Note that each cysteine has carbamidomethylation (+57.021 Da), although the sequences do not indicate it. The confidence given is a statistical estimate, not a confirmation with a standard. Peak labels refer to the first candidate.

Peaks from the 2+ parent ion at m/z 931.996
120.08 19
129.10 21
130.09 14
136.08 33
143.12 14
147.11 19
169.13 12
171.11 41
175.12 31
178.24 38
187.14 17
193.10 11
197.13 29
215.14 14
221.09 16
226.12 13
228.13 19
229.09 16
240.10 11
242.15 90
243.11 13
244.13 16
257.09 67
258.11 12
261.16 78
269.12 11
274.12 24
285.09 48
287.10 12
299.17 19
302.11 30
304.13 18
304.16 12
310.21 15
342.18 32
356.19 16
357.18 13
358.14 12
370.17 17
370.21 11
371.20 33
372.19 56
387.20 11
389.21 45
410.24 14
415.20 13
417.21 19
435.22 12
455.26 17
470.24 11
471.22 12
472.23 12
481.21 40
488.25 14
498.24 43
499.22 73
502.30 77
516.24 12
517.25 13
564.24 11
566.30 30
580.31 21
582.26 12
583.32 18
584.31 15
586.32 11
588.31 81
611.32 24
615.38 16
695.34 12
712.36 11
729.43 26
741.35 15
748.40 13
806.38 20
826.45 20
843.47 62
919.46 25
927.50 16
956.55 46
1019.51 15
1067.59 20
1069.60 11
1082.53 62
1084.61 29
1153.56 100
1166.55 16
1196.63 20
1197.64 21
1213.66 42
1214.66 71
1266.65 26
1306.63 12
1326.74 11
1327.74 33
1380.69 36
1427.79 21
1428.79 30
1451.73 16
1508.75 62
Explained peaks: y1 = 175.12 | y2 = 304.16 | y5 = 588.31 | y6 = 806.38 | y7 = 919.46 | y8 = 1082.53 | y9 = 1153.56 | y10 = 1266.65 | y11 = 1380.69 | y12 = 1451.73 | y13 = 1508.75 | b2 = 171.11 | b3 = 242.15 | b7-17 = 580.31 | b10-17 = 927.50 | a2 = 143.12 | int GAN = 243.11 | int ANI = 299.17 | int IGAN = 356.19 | int NLE = 357.18 | int ANIA = 370.21 | imm(Y) = 136.08
Rank 1: GLAIGANIAYLW(+31.99)GNLER
Chance of being right: 90%
Modifications: dioxidation on W12; Cleavages seen: 13 of 16; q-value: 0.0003; Observed mass: 1861.977 Da; Order not shown by the fragments: G1-L2, G13-L15

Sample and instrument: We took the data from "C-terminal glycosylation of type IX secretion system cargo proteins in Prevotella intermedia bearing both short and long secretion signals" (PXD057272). Sample origin: Prevotella intermedia ATCC 25611 = DSM 20706. Sample conditions: strain: ATCC 25611; medium: brain-heart infusion and tryptic soy broth with hemin, vitamin K and cysteine; time: 24 h growth. Protease: trypsin. The experiment used Orbitrap Fusion Lumos as its mass spectrometer.